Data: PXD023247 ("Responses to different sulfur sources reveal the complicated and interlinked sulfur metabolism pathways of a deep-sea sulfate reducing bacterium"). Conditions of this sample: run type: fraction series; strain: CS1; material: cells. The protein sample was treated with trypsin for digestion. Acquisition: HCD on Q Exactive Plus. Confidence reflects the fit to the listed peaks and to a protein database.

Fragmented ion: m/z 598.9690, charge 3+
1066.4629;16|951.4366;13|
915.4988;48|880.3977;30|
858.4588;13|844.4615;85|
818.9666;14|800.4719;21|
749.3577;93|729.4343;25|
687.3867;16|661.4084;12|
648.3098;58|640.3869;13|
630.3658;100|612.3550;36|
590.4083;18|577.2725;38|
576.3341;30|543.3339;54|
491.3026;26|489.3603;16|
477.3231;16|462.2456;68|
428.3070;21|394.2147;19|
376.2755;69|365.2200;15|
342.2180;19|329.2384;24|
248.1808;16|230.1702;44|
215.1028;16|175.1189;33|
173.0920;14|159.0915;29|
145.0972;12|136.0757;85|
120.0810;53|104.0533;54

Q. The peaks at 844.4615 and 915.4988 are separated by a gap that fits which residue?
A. The observed gap, 71.0373, agrees with the residue mass of alanine (A), 71.0371.

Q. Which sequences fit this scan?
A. (tmt)-VVDSVDAMTADWTR
P(correct): 0.99

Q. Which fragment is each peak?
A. 104.0533 immonium M; 145.0972 int TA-CO; 159.0915 immonium W; 173.0920 int TA; 175.1189 y1; 215.1028 int VD; 230.1702 tag ion; 329.2384 b1; 428.3070 b2; 462.2456 y3; 543.3339 b3; 577.2725 y4; 612.3550 b4-H2O; 630.3658 b4; 648.3098 y5; 729.4343 b5; 749.3577 y6; 844.4615 b6; 880.3977 y7; 915.4988 b7; 951.4366 y8; 1066.4629 y9

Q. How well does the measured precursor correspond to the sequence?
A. theoretical_mz=598.9680; error=+1.7 ppm.